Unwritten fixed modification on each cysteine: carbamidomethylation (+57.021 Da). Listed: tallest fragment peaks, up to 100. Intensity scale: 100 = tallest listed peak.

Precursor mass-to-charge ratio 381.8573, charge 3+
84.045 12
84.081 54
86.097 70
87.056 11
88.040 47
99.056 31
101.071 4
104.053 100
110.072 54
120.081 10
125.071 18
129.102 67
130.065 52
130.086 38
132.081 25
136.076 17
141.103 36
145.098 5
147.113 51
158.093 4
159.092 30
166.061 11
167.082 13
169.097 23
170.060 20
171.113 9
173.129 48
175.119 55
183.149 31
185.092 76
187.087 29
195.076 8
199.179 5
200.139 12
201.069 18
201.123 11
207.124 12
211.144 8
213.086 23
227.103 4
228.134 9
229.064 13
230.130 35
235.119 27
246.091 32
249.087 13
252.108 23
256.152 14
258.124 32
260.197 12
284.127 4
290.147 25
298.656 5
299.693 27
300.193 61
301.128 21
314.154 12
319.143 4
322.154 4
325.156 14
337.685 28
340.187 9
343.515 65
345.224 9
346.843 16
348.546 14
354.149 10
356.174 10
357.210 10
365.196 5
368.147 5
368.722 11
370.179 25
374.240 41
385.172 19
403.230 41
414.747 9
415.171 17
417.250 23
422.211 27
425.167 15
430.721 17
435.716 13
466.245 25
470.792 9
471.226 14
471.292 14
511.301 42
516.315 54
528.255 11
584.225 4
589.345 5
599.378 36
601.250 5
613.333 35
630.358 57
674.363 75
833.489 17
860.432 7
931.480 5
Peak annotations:
- 147.11: y1 +K
- 260.20: y2 +L
- 374.24: y3 +N
- 511.30: y4 +H
- 256.15: y4^2
- 674.36: y5 +Y
- 337.69: y5^2
- 860.43: y6 +W
- 430.72: y6^2
- 931.48: y7 +A
- 466.25: y7^2
- 343.52: y8^3 +P
- 213.09: b2 +DP
- 284.13: b3 +A
- 129.10: y1-18
- 130.09: y1-17
- 357.21: y3-17
- 422.21: y6-17^2
- 195.08: b2-18
- 88.04: a1
- 185.09: a2
- 365.20: internal-HNL
- 415.17: internal-YHN
- 528.26: internal-YHNL
- 601.25: internal-WYHN
- 84.08: K-17 immonium
- 86.10: L/I immonium
- 87.06: N immonium
- 110.07: H immonium
- 136.08: Y immonium
- 159.09: W immonium
Peptide call: DPAWYHNLK
Est. probability: 0.99
Modified residues: none
Molecular formula: C54H74N14O14
Calculated mass: 1142.5509 Da
Precursor error: -0.7 ppm
Matched intensity: 40%
Backbone bonds with an ion: 8 of 8
Species: Frankia alni
Measured neutral mass: 1142.550 Da

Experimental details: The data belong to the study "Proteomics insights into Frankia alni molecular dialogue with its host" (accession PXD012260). The sample was taken from Frankia alni ACN14a. Recorded for this sample: strain: ACN14a. Cleavage enzyme: trypsin. Acquisition was done on Q Exactive.